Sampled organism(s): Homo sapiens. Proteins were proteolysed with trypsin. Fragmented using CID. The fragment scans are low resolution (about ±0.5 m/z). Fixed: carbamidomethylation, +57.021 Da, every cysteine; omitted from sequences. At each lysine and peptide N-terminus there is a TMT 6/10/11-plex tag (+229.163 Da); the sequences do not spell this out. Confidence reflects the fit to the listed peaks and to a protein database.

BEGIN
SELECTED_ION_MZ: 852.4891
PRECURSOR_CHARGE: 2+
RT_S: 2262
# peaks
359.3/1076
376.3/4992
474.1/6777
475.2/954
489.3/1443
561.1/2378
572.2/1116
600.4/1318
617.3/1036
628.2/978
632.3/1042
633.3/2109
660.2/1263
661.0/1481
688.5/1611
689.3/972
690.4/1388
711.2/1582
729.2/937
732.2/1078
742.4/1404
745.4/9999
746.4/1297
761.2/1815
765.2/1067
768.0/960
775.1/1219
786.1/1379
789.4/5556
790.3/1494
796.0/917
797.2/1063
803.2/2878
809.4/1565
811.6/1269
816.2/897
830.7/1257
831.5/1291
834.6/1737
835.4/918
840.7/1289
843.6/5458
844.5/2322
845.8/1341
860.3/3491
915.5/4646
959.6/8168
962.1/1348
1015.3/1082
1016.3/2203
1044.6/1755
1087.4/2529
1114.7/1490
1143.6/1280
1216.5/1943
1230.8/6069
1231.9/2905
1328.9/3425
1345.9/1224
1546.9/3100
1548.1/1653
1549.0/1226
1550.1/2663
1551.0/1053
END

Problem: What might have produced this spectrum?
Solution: EDSVEAVGAQLK
Probability correct: 99%

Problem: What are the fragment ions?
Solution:
y1 376.3
y2 489.3
y3 617.3
y4 688.5
y5 745.4
y7 915.5
y8 1044.6
y9 1143.6
y9(2+) 572.2
y10 1230.8
y11 1345.9
b1 359.3
b2 474.1
b3 561.1
b4 660.2
b5 789.4
b6 860.3
b7 959.6
b8 1016.3
b9 1087.4
b11 1328.9
y3-NH3 600.4
a4 632.3
a5 761.2
precursor-H2O(2+) 843.6
b2 isotope 475.2
y5 isotope 746.4
b5 isotope 790.3
y10 isotope 1231.9

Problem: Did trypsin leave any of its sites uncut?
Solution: None present.